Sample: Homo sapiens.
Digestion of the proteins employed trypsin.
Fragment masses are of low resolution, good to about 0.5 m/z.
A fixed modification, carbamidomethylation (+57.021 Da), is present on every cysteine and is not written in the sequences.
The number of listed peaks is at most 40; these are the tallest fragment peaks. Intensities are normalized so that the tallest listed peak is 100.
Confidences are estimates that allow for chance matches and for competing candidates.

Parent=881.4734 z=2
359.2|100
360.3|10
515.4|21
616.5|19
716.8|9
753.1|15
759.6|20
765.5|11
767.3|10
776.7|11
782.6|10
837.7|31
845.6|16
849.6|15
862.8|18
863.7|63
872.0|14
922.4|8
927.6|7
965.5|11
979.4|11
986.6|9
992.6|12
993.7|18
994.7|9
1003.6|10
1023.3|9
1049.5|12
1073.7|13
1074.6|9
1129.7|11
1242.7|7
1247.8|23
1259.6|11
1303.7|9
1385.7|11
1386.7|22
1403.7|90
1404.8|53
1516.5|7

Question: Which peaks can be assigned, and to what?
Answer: 359.2: y3, 515.4: y5, 616.5: y6, 759.6: y7, 986.6: y9, 1073.7: y10, 1259.6: y12, 776.7: b7, 1003.6: b9, 1247.8: b11, 1403.7: b13, 1242.7: y12-NH3, 1129.7: b10-NH3, 1386.7: b13-NH3, 360.3: y3 13C, 1074.6: y10 13C, 1404.8: b13 13C

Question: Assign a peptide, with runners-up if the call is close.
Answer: LLIYDASNLE(me)TGVPSR (confidence 0.90)

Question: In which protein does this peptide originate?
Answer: Immunoglobulin kappa variable 1-33 (IGKV1-33, P01594), residues 68 to 83.

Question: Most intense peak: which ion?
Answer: Ion y3 is the peak at m/z 359.2: the last 3 residues (PSR), charge 1+.